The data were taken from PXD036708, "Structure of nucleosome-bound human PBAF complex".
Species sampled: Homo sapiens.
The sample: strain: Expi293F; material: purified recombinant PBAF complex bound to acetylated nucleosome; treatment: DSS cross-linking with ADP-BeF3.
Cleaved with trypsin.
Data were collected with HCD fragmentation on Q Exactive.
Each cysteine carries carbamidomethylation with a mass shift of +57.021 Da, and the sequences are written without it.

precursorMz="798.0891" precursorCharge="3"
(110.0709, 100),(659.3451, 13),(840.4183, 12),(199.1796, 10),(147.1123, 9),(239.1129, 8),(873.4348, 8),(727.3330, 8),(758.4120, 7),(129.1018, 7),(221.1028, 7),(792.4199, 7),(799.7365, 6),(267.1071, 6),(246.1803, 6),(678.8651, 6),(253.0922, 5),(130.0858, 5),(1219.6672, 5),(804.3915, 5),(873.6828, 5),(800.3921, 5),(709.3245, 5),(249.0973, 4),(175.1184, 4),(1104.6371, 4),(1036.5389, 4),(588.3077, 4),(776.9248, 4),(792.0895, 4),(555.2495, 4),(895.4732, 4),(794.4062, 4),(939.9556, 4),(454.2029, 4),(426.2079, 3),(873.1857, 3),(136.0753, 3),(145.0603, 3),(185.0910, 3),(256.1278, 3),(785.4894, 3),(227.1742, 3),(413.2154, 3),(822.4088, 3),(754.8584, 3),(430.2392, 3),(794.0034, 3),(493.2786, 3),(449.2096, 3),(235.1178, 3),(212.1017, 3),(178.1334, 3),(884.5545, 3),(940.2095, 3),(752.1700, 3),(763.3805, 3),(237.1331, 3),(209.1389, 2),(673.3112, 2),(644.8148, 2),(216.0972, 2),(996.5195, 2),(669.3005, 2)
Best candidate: SGATHTTAIPVHDGYVLQQGIVK
P(correct): 0.99
PTMs: none
Chemical formula: C106H170N30O33
Precursor error: -3.8 ppm
Explained intensity: 66%
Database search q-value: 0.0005
Neutral mass: 2391.245 Da
Cleavage: one end was not made by the enzyme
Order not shown by the fragments: S1-G2, T4-H5, T7-A8, P10-V11, G14-Y15, L17-I21
What each peak is:
- 110.0709: Imm-H
- 129.1018: y1-18
- 130.0858: y1-17
- 136.0753: Imm-Y
- 145.0603: b2
- 147.1123: y1
- 209.1389: internal VH-28
- 216.0972: b3
- 221.1028: internal TH-18
- 237.1331: internal VH
- 239.1129: internal TH
- 246.1803: y2
- 253.0922: internal HD
- 426.2079: a5
- 449.2096: internal PVHD
- 454.2029: b5
- 555.2495: b6
- 644.8148: b13^2+
- 669.3005: internal PVHDGY
- 678.8651: y12^2+
- 709.3245: b8-18
- 727.3330: b8
- 754.8584: b15^2+
- 776.9248: y14^2+
- 785.4894: y7
- 792.0895: precursor-18^3+
- 792.4199: precursor-17^3+
- 804.3915: b16^2+
- 822.4088: b9-18
- 840.4183: b9
- 884.5545: y8
- 1036.5389: b11
- 1104.6371: y10
- 1219.6672: y11